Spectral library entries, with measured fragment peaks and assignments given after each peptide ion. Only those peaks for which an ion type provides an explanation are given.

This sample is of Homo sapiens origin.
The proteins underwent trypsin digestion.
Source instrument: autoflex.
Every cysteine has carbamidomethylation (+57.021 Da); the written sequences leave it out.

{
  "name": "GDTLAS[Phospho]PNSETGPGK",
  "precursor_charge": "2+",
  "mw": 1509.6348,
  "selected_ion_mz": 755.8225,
  "peaks": [[274.100, 176, "b3"], [358.207, 126, "y4"], [369.179, 69, "b4-H2O"], [387.185, 184, "b4"], [442.229, 53, "y5-NH3"], [458.223, 260, "b5"], [459.257, 130, "y5"], [478.225, 61, "y10-H3PO4++"], [513.745, 89, "y11-H3PO4++"], [527.244, 239, "b6-H3PO4"], [570.288, 168, "y6-H2O"], [588.299, 140, "y6"], [619.270, 282, "y12++"], [669.797, 213, "y13++"], [678.328, 62, "y14-H3PO4++"], [706.832, 1000, "precursor-H3PO4++"], [746.812, 110, "precursor-H2O++"], [747.313, 252, "precursor-NH3++"], [825.368, 52, "b9-H3PO4"], [886.420, 555, "y9"], [955.448, 109, "y10-H3PO4"], [1026.476, 161, "y11-H3PO4"], [1027.473, 170, "y11-H3PO4 13C"], [1053.420, 367, "y10"], [1124.454, 236, "y11"]]
}
Assignment confidence: 99%